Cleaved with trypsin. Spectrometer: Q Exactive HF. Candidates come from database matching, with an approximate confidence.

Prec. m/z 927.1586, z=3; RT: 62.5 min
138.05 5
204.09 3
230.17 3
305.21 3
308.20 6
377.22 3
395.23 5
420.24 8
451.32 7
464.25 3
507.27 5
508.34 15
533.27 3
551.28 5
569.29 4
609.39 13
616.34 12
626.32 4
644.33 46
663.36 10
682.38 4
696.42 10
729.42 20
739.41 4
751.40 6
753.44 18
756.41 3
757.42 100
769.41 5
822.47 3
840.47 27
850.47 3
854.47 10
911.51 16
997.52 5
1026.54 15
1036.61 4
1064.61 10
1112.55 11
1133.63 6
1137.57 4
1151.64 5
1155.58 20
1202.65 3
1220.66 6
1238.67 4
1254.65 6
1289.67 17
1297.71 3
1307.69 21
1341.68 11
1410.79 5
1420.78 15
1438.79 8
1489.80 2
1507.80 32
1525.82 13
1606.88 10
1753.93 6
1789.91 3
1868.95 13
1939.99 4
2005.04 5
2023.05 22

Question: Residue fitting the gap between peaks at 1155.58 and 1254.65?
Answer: The match is valine (V): gap 99.07, residue mass 99.07.

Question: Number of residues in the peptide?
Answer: Length: 22 residues.

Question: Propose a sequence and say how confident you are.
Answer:
* [TMTpro]-DSHLPPLSSSLSVEDASGSTGK[TMTpro]	0.99

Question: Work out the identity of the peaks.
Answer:
757.42,b4
644.33,b3
1507.80,b12-H2O
840.47,y6
2023.05,y18
1307.69,b10-H2O
729.42,a4
1155.58,y9
753.44,y5
911.51,y7
508.34,y2
1026.54,y8
1420.78,b11-H2O
609.39,y3
1868.95,b15
1525.82,b12
616.34,a3
1341.68,y11
1606.88,b13-H2O
854.47,b5
663.36,b10++
696.42,y4
1064.61,b7
420.24,b1
1438.79,b11
451.32,y1
308.20,int. LPP
1133.63,b8-H2O
1254.65,y10
1220.66,b9-H2O
1753.93,b14
395.23,int. PPLS
1151.64,b8
507.27,b2
2005.04,y18-H2O
1410.79,a11
1137.57,y9-H2O
1939.99,b16
626.32,b3-H2O
739.41,b4-H2O
1238.67,b9
1036.61,a7
569.29,y9-H2O++
305.21,whole tag
822.47,y6-H2O

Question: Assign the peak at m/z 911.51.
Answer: That peak, m/z 911.51, is y7: the last 7 residues (ASGSTGK), charge 1+.

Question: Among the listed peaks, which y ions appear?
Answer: y1, y2, y3, y4, y5, y6, y7, y8, y9, y10, y11 and y18.

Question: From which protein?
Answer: Regulator of G-protein signaling 14 (Rgs14, O08773), residues 470 to 491.

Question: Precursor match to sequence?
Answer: Calculation gives m/z 927.1584, hence an error of +0.3 ppm.